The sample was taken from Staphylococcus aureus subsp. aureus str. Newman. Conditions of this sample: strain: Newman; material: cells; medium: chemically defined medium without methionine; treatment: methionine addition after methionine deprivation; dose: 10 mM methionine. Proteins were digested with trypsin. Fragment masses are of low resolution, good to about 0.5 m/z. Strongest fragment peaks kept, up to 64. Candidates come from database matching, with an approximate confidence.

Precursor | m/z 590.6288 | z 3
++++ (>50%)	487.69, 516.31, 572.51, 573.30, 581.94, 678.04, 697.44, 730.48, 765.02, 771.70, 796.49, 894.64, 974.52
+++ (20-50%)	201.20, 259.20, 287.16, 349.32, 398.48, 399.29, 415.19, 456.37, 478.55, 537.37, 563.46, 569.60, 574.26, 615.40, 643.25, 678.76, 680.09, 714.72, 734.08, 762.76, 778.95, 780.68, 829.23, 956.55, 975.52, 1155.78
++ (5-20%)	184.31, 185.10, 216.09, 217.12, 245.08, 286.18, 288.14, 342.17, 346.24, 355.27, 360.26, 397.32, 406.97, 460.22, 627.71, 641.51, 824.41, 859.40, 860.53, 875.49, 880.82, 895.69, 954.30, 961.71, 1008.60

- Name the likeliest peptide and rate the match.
  #1 DLINQLVDEDVTEMK[Label:13C(6)15N(2)] (confidence 99%)

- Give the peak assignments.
  a2 201.20 | y2 286.18 | b3 342.17 | y3-18 397.32 | y3 415.19 | b4 or b8(2+) 456.37 | y8(2+) 487.69 | y4 516.31 | y9(2+) 537.37 | y5 615.40 | b12(2+) 678.76 | b6 697.44 | y12(2+) 714.72 | y6 730.48 | b13-18(2+) 734.08 | y13(2+) 771.70 | b7 796.49 | y7 859.40 | y7+i 860.53 | y8 974.52 | y8+i 975.52

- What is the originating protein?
  Aminomethyltransferase (gcvT, A6QH81), residues 157 to 171.

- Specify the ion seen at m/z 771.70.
  m/z 771.70 is identified as y13(2+), representing the last 13 residues (INQLVDEDVTEMK), charge 2+.

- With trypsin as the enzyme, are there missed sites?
  It has none.

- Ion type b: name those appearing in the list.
  b3, b6, b7 and b12.